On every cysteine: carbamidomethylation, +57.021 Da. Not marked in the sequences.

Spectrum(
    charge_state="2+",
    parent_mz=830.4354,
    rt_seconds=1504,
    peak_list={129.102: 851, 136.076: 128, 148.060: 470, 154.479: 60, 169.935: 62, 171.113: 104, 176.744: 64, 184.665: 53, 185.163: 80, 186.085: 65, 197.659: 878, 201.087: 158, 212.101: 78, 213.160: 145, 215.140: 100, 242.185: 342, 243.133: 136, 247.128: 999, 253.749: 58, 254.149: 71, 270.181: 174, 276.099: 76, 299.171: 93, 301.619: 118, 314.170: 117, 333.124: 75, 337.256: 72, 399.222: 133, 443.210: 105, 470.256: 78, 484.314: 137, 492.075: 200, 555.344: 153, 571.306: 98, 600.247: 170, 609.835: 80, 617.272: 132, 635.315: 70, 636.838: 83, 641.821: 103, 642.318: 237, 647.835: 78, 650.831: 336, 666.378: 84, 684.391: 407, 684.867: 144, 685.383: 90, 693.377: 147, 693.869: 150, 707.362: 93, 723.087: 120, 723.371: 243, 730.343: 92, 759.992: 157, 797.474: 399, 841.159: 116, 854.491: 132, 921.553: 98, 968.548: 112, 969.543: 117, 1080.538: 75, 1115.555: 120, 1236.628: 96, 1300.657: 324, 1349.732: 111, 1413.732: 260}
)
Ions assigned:
- y1, 148.060
- y2, 247.128
- b2, 242.185
- b4, 484.314
- b5, 555.344
- b6, 684.391
- b7, 797.474
- b8, 854.491
- b9, 968.548
- b10, 1115.555
- b12, 1300.657
- b12 2+, 650.831
- b13, 1413.732
- b13 2+, 707.362
- y4-H2O, 399.222
- b3-H2O, 337.256
- b6-H2O, 666.378
- b12-H2O 2+, 641.821
- b12-NH3 2+, 642.318
- b13-CH4SO, 1349.732
- int. LG, 171.113
- int. LV-CO, 185.163
- int. QG, 186.085
- int. EA, 201.087
- int. LV, 213.160
- int. LE-CO, 215.140
- int. LE, 243.133
- int. GLV, 270.181
- int. M(ox)Q, 276.099
- int. QGL, 299.171
- int. LEA, 314.170
- int. M(ox)QG, 333.124
- int. LEAE, 443.210
- b9 iso1, 969.543
Proposed peptides:
1. LKLEAELGNM(ox)QGLVE (confidence 99%)
Modifications: oxidation on M10 | Monoisotopic mass: 1658.8549 Da | Error: +0.8 ppm | Share of listed intensity explained: 57% | Backbone bonds with an ion: 11 of 14 | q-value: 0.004 | Source protein: Keratin, type II cytoskeletal 8 (Krt8, P11679) | Residues: 165-179 | Organism: Mus musculus | Observed mass: 1658.856 Da | Specificity: one end was not made by the enzyme | Order not shown by the fragments: L1-K2, L3-E4, Q11-G12

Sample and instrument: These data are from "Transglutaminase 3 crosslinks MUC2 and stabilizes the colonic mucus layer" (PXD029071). Species sampled: Mus musculus. Recorded for this sample: strain: C57BL/6N; material: colonic mucus, MUC2 gel band; genotype: wild type. Enzymatic digestion was performed using trypsin. Analysis was carried out on Q Exactive HF.